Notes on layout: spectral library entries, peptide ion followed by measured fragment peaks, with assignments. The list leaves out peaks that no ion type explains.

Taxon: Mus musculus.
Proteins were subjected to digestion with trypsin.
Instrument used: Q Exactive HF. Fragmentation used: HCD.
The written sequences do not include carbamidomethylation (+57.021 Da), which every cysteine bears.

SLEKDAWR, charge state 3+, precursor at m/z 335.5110
112.0874 120 imm. R-NH3
158.0926 213 y1-NH3+
159.0919 226 imm. W
173.1287 881 a2+
175.1192 999 y1+
183.1131 153 b2-H2O+
201.1237 898 b2+
344.1723 104 y2-NH3+
361.1987 201 y2+
432.2362 523 y3+
459.2474 311 y7++
547.2631 586 y4+
Posterior probability: 0.99

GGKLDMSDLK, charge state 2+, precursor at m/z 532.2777
129.1026 999 y1-H2O+
130.0866 214 y1-NH3+
147.1131 275 y1+
226.1191 53 b3-NH3+
242.1868 43 y2-H2O+
243.1451 52 b3+
260.1973 244 y2+
334.1065 58 internal DMS
338.2189 70 b4-H2O+
356.2298 117 b4+
375.2247 30 y3+
449.1346 50 internal DMSD
462.2563 32 y4+
471.2574 43 b5+
593.2974 65 y5+
708.3262 89 y6+
804.3551 32 b8+
821.4092 88 y7+
Posterior probability: 0.99

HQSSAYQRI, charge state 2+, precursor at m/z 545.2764
110.0718 999 imm. H
112.0874 83 imm. R-NH3
136.0759 78 imm. Y
249.0983 266 b2-NH3+
266.1251 159 b2+
271.1767 231 y2-NH3+
288.2032 388 y2+
471.2151 71 b8-NH3++
579.3255 69 y4+
737.3953 90 y6+
824.4273 457 y7+
952.4859 307 y8+
Posterior probability: 0.99

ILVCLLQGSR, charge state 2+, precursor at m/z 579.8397
133.0430 130 imm. C(cam)
158.0926 205 y1-NH3+
175.1192 409 y1+
199.1809 988 a2+
227.1758 758 b2+
242.1501 100 internal LQ
246.1272 165 internal CL-CO
260.1061 134 internal VC
274.1228 107 internal CL
319.1725 282 y3+
373.1901 154 internal LVC
387.2059 109 internal CLL
447.2318 180 y4+
486.2739 121 b4+
560.3159 525 y5+
673.4001 449 y6+
816.4052 81 y7-NH3+
833.4304 999 y7+
932.4998 933 y8+
1045.5850 109 y9+
Posterior probability: 0.99

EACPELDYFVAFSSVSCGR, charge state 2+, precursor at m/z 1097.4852
120.0811 99 imm. F
133.0432 703 imm. C(cam)
136.0759 97 imm. Y
158.0926 48 y1-NH3+
173.0924 65 a2+
175.1192 95 y1+
183.0767 172 b2-H2O+
199.1080 318 internal PE-CO
201.0872 47 b2+
227.1029 917 internal PE
232.1407 77 y2+
248.0701 45 internal SC
258.0910 105 internal CP
279.0979 64 internal DY
311.1393 49 internal YF
340.1870 392 internal PEL
343.1073 296 b3-H2O+
361.1179 252 b3+
375.1449 70 y3-NH3+
387.1336 374 internal CPE
392.1685 77 y3+
426.1664 69 internal DYF
455.2141 939 internal PELD
462.1771 87 y4-NH3+
479.2038 312 y4+
500.2179 61 internal CPEL
525.2348 39 internal DYFV
569.2034 91 b5-H2O+
578.2722 101 y5+
618.2782 134 internal PELDY
665.3049 213 y6+
752.3369 495 y7+
765.3465 73 internal PELDYF
797.3149 44 b7-H2O+
899.4058 548 y8+
952.4347 39 y9-H2O+
970.4427 999 y9+
1069.5115 553 y10+
1216.5801 469 y11+
1217.5826 546 y11+ M+1
1379.6433 316 y12+
1380.6467 446 y12+ M+1
1494.6711 209 y13+
1495.6735 378 y13+ M+1
1607.7560 71 y14+
1833.8522 57 y16+
Posterior probability: 0.99

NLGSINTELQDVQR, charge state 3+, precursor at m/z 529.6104
158.0926 192 y1-NH3+
175.1193 999 y1+
200.1397 861 a2+
228.1347 458 b2+
285.1559 97 b3+
286.1503 168 y2-NH3+
303.1777 175 y2+
354.1776 136 b4-H2O+
372.1883 112 b4+
402.2466 680 y3+
517.2739 623 y4+
628.3048 196 y5-NH3+
645.3328 663 y5+
758.4169 579 y6+
887.4582 128 y7+
Posterior probability: 0.99